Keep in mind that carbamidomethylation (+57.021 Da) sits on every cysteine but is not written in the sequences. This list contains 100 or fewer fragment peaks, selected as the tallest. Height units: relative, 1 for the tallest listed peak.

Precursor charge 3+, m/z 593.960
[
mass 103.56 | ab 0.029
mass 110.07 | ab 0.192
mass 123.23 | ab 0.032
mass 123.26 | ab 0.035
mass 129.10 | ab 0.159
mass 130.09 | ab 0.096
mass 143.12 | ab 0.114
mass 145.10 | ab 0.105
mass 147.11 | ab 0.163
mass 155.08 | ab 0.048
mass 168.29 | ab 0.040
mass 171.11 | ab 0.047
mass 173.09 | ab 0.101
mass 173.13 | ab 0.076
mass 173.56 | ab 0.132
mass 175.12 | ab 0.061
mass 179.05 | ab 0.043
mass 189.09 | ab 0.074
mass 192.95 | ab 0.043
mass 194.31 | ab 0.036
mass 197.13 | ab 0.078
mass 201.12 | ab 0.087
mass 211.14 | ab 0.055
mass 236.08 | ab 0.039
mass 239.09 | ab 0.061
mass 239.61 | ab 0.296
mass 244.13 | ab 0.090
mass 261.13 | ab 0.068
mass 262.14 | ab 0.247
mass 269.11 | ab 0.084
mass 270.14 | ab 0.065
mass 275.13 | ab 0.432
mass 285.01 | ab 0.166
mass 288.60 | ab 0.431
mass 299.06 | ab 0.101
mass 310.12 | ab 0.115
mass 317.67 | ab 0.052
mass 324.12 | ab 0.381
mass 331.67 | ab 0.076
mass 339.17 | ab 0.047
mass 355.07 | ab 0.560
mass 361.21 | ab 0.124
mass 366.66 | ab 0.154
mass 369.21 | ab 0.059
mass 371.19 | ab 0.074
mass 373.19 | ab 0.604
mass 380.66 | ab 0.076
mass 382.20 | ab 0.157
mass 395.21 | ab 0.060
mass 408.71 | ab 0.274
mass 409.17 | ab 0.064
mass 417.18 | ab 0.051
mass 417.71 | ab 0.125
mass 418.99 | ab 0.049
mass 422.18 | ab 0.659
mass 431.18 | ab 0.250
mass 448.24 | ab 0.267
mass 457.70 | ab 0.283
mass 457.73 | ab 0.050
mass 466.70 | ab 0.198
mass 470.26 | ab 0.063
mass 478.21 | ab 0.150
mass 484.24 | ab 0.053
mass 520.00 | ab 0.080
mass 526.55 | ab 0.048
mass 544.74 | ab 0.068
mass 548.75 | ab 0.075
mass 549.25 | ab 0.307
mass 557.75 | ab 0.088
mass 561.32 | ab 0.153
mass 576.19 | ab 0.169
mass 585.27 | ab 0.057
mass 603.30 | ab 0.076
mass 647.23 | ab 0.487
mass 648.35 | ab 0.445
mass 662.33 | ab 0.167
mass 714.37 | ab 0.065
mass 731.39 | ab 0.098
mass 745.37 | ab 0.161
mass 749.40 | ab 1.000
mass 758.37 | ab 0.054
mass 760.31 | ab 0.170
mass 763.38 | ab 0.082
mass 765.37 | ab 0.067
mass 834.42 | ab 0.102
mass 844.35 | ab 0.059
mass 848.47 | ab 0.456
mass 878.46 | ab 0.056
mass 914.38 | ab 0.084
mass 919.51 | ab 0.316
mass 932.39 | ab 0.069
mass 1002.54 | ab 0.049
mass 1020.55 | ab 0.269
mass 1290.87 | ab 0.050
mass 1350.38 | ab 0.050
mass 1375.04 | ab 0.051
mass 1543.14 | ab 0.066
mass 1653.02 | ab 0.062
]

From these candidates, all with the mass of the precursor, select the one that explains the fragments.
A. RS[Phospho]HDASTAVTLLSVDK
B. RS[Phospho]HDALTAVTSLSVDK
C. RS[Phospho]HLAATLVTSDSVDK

The answer is B. Matched b and y ions: 9 for A, 18 for B and 5 for C.

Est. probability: 99%
Annotation:
ion	m/z
Imm-H	110.07
y1-H2O	129.10
y1-NH3	130.09
AV-CO internal	143.12
TA-CO internal	145.10
y1	147.11
TA-H2O internal	155.08
AV internal	171.11
TA internal	173.09
VT-CO internal	173.13
TS internal	189.09
VT internal	201.12
b4-H3PO4++	239.61
y2-H2O	244.13
y2	262.14
b5-H3PO4++	275.13
b4++	288.60
b6-H3PO4++	331.67
y3	361.21
b6++	380.66
b7-H3PO4++	382.20
b8-H3PO4++	417.71
b7-H2O++	422.18
b7++	431.18
y4	448.24
b8-H2O++	457.70
b8++	466.70
b4-H3PO4	478.21
b5-H3PO4	549.25
b10-H2O++	557.75
y5	561.32
b4	576.19
b5	647.23
y6	648.35
b6-H3PO4	662.33
y7-H2O	731.39
y7	749.40
b6	760.31
b7-H3PO4	763.38
b8-H3PO4	834.42
y8	848.47
y9	919.51
b8	932.39
y10-H2O	1002.54
y10	1020.55